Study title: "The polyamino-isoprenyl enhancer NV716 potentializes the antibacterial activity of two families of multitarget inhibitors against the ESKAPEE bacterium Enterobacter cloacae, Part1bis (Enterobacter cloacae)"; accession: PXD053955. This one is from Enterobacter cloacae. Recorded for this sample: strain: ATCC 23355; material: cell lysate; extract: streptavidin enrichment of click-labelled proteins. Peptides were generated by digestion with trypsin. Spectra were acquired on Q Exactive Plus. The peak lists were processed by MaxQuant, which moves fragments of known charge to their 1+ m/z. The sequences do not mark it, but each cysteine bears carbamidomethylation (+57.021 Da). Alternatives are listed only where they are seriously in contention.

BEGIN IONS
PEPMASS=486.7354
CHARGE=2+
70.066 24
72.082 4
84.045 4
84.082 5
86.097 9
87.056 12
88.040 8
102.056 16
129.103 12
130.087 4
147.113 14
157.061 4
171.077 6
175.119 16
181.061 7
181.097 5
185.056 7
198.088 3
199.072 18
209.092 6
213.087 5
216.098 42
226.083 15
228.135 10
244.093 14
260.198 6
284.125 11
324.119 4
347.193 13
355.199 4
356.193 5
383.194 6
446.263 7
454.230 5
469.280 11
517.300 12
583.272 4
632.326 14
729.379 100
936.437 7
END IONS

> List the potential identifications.
- NEPDAVAEK (prob. 99%)

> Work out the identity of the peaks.
mz,ion
70.066,immonium P
72.082,immonium V
84.045,immonium E-H2O
84.082,immonium K-NH3
87.056,a1
88.040,immonium D
102.056,immonium E
129.103,y1-H2O
130.087,y1-NH3
147.113,y1
213.087,int. PD
216.098,a2
226.083,b2-H2O
244.093,b2
284.125,int. PDA
324.119,b3-NH3
347.193,y3
383.194,int. PDAV
446.263,y4
454.230,int. PDAVA
517.300,y5
583.272,int. PDAVAE
632.326,y6
729.379,y7

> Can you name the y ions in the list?
y1, y3, y4, y5, y6 and y7.

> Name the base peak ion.
m/z 729.379, ion y7, the last 7 residues (PDAVAEK), charge 1+.

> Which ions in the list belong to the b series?
b2.

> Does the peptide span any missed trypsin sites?
None were missed.